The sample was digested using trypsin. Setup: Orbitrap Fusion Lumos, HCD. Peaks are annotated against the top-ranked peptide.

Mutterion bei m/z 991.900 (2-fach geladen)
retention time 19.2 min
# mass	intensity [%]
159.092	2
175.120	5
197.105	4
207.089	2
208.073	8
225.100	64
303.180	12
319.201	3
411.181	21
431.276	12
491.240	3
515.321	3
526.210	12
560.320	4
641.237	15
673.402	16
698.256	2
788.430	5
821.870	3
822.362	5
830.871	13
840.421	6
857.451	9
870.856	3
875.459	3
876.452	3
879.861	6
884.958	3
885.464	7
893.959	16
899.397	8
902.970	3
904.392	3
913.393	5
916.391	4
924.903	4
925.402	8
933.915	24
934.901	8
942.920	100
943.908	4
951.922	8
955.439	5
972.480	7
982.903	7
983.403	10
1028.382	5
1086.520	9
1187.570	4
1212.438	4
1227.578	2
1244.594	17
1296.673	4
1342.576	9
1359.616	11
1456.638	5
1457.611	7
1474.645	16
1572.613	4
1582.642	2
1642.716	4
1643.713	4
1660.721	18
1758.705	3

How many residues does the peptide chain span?
A total of 17 residues.

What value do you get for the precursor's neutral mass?
1981.785 Da [(m/z − 1.00728) × 2].

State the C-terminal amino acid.
R (arginine).

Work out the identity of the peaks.
175.120 = y1, 303.180 = y3, 431.276 = y4, 560.320 = y5, 673.402 = y6, 788.430 = y7, 955.439 = y8, 1342.576 = y12, 1457.611 = y13, 1572.613 = y14, 1758.705 = y15, 879.861 = y15(2+), 225.100 = b2, 411.181 = b3, 526.210 = b4, 641.237 = b5, 698.256 = b6, 1028.382 = b9, 857.451 = y8-98, 972.480 = y9-98, 1086.520 = y10-98, 1187.570 = y11-98, 1244.594 = y12-98, 1359.616 = y13-98, 1474.645 = y14-98, 1660.721 = y15-98, 830.871 = y15-98(2+), 870.856 = y15-18(2+), 899.397 = y16-98(2+), 207.089 = b2-18, 1212.438 = b11-98, 1582.642 = b14-98, 197.105 = a2, 942.920 = p-98(2+), 982.903 = p-18(2+), 983.403 = p-17(2+), 159.092 = imm W

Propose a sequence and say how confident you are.
SHWDDGTNDS[Phospho]DLEKGAR
Probability correct: 99%

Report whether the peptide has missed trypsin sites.
Uncut after K14; total 1.

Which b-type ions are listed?
b2, b3, b4, b5, b6 and b9.